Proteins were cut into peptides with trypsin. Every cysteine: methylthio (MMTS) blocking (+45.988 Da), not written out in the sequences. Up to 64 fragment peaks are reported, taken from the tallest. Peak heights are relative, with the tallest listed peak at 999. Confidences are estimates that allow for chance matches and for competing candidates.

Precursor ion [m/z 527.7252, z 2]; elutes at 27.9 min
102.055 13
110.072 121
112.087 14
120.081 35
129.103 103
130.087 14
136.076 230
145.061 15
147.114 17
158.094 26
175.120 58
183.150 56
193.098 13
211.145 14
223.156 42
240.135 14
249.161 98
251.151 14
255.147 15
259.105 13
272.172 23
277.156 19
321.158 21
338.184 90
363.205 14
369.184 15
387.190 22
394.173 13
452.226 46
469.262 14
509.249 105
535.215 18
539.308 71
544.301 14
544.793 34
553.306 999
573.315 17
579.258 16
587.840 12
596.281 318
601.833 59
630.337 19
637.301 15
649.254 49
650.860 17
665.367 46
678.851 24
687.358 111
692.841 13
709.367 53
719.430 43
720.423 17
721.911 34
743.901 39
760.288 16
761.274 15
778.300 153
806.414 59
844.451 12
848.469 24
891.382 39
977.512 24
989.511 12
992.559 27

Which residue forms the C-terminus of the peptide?
Arginine, i.e. R.

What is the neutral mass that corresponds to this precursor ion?
Neutral mass: 1053.436 Da; formula: (m/z − 1.00728) × 2.

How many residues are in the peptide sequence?
Length: 8 residues.

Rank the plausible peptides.
YLENCNPR (near certain, 99%)

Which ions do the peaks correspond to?
175.120 y1, 272.172 y2, 535.215 y4, 649.254 y5, 778.300 y6, 891.382 y7, 277.156 b2, 158.094 y1-NH3, 255.147 y2-NH3, 760.288 y6-H2O, 761.274 y6-NH3, 249.161 a2, 102.055 immonium E, 112.087 immonium R-NH3, 136.076 immonium Y

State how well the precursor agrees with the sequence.
Expected m/z 527.7259; deviation -1.3 ppm.

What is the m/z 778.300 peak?
m/z 778.300 is assigned as y6, that is, the last 6 residues (ENCNPR), charge 1+.

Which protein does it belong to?
Dolichol-phosphate mannosyltransferase (DPM1, P14020), residues 168 to 175.

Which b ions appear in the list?
b2.